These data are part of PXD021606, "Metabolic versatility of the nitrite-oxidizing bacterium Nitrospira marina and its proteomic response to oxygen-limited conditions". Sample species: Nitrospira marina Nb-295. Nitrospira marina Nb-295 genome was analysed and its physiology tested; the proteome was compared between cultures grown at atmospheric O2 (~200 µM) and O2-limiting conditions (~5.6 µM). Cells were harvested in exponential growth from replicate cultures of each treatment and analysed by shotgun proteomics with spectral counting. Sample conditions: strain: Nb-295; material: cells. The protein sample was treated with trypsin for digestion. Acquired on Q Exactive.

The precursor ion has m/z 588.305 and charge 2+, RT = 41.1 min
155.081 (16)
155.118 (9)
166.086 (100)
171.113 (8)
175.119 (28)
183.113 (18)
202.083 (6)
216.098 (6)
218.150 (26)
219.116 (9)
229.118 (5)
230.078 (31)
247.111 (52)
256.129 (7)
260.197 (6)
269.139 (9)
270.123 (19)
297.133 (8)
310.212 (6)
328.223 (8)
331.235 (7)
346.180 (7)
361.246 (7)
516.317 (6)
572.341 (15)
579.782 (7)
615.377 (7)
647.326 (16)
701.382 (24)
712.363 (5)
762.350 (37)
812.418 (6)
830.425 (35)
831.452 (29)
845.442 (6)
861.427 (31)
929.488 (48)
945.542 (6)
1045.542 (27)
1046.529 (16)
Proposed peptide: VM[Oxidation]VEEGPSIAK
Reliability: near certain, 99%
Also possible: nothing close
Bond coverage: 6 of 10 | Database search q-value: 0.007 | Protein match: L-aspartate oxidase (NSPZN2_10474, A0ABM8QGR8) | Precursor neutral mass: 1174.595 Da | Stretches of unproven order: V1-M2, G6-S8, A10-K11
Fragment assignments:
183.113  b2-CH4SO
218.150  y2
219.116  a2
247.111  b2
331.235  y3
346.180  b3
572.341  y6
701.382  y7
812.418  y8-H2O
830.425  y8
929.488  y9